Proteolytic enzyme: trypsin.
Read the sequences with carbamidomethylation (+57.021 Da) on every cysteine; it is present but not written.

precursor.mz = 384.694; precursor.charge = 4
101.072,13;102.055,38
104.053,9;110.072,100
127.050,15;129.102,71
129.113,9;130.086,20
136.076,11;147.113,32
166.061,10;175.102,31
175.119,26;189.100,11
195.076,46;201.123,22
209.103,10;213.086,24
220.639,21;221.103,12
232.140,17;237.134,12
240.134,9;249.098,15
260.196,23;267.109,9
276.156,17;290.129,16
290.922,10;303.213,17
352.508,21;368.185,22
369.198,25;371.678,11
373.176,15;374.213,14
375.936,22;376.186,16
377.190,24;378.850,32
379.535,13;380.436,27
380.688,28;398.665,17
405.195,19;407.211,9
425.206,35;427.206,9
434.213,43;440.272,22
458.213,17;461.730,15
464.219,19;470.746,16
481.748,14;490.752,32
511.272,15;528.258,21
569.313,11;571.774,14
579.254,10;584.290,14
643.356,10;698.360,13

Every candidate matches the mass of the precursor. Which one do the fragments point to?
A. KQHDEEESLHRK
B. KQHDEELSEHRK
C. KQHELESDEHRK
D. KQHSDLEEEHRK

The answer is D. Count of matched b and y ions: 6 for A, 7 for B, 7 for C and 11 for D.

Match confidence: secure, 99%
Annotation: 101.072 = immonium Q, 102.055 = immonium E, 110.072 = immonium H, 129.102 = y1-H2O, 129.113 = immonium R, 130.086 = y1-NH3, 147.113 = y1, 189.100 = b3-NH3²⁺, 220.639 = y3²⁺, 240.134 = b2-NH3, 276.156 = y4-H2O²⁺, 290.129 = b5-NH3²⁺, 303.213 = y2, 352.508 = y8³⁺, 377.190 = b3-NH3, 380.436 = prec-NH3⁴⁺, 380.688 = prec-NH3⁴⁺+i, 405.195 = y6-H2O²⁺, 427.206 = y10³⁺, 440.272 = y3, 464.219 = b4-NH3, 470.746 = y7²⁺, 528.258 = y8²⁺, 569.313 = y4, 571.774 = y9²⁺, 579.254 = b5-NH3, 698.360 = y5